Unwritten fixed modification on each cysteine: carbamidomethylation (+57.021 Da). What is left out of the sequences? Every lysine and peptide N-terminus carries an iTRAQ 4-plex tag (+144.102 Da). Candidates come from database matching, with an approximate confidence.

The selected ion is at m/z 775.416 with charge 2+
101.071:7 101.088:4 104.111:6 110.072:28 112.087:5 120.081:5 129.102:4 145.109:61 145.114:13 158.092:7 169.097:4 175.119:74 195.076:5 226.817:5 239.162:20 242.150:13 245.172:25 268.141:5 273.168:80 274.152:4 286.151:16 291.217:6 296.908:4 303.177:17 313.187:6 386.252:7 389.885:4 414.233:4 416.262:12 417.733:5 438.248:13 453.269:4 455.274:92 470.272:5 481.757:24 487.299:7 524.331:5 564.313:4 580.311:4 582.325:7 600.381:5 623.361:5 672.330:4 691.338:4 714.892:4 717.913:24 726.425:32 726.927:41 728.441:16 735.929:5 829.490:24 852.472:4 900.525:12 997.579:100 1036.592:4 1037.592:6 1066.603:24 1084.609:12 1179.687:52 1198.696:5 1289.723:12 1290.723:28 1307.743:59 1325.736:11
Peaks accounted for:
Q immonium	101.071
R-NH3 immonium	112.087
tag ion	145.109
y1-NH3	158.092
PA internal	169.097
y1	175.119
QL internal	242.150
a1	245.172
b1	273.168
y2-NH3	286.151
y2	303.177
QLA internal	313.187
b2	386.252
ATQL internal	414.233
y3	416.262
b3-H3PO4	455.274
y4-NH3	470.272
y4	487.299
PATQLA internal	582.325
y5	600.381
b5-H3PO4	623.361
prec-H3PO4(2+)	726.425
prec-H3PO4(2+) isotope	726.927
y6	728.441
y7	829.490
b7-H3PO4	852.472
y8	900.525
y9	997.579
b9-H3PO4	1036.592
y10-H3PO4	1066.603
y11-H3PO4	1179.687
Possible peptides:
1. QLS(ph)PATQLAIQR, 0.99
PTMs: phosphorylation on S3
Molecular formula: C61[13C]3H113N19[15N]O22P
Cleavages seen: 11 of 11
Measured neutral mass: 1548.817 Da
Order not shown by the fragments: none

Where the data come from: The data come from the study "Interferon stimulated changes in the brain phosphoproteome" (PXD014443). The sample was obtained from Mus musculus. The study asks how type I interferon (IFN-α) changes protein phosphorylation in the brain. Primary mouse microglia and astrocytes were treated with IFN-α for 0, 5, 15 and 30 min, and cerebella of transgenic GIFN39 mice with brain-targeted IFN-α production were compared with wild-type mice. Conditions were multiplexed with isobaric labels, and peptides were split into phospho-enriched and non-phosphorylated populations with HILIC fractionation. Conditions of this sample: material: primary astrocytes; extract: singly phosphorylated peptides; fraction: 2. Digestion protease: trypsin. Note that the instrument was Q Exactive.